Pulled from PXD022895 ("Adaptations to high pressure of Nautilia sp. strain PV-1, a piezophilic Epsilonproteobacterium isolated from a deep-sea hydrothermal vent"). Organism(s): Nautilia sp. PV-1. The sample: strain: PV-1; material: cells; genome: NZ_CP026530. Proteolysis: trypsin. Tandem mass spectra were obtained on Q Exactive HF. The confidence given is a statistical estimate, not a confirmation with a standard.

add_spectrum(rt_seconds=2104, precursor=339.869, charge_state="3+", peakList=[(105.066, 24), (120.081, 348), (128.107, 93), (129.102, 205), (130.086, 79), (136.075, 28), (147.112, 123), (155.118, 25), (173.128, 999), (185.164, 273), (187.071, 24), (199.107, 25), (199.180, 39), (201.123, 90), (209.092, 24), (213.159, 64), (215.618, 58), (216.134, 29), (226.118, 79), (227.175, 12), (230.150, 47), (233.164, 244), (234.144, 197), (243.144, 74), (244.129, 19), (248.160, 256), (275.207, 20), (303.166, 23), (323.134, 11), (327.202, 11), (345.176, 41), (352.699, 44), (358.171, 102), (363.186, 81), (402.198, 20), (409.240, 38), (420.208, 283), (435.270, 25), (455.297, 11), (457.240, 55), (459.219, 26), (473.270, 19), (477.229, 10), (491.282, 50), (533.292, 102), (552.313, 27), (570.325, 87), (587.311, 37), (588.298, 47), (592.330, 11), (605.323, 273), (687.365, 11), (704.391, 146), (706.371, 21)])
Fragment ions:
m/z 147.11: y1+ +K
m/z 248.16: y2+ +T
m/z 363.19: y3+ +D
m/z 491.28: y4+ +K
m/z 605.32: y5+ +N
m/z 303.17: y5++
m/z 704.39: y6+ +V
m/z 352.70: y6++
m/z 409.24: y7++ +L
m/z 201.12: b2+ +SI
m/z 129.10: y1-H2O+
m/z 130.09: y1-NH3+
m/z 230.15: y2-H2O+
m/z 345.18: y3-H2O+
m/z 473.27: y4-H2O+
m/z 587.31: y5-H2O+
m/z 588.30: y5-NH3+
m/z 687.37: y6-NH3+
m/z 173.13: a2+
m/z 185.16: internal LV-CO
m/z 199.18: internal IL-CO
m/z 213.16: internal LV
m/z 216.13: internal KD-CO
m/z 227.18: internal IL
m/z 243.14: internal NK
m/z 244.13: internal KD
m/z 327.20: internal LVN
m/z 358.17: internal NKD
m/z 455.30: internal LVNK
m/z 457.24: internal VNKD
m/z 459.22: internal NKDT
Sequences that fit:
1) SILVNKDTK, probability 99%
Chemical formula: C44H80N12O15
Theoretical neutral mass: 1016.5866 Da
Explained intensity: 65%
Bond coverage: 7 of 8
Source protein: Succinate--CoA ligase [ADP-forming] subunit alpha (sucD, B9L5I5)
Position in protein: 2-10
Order not shown by the fragments: S1-I2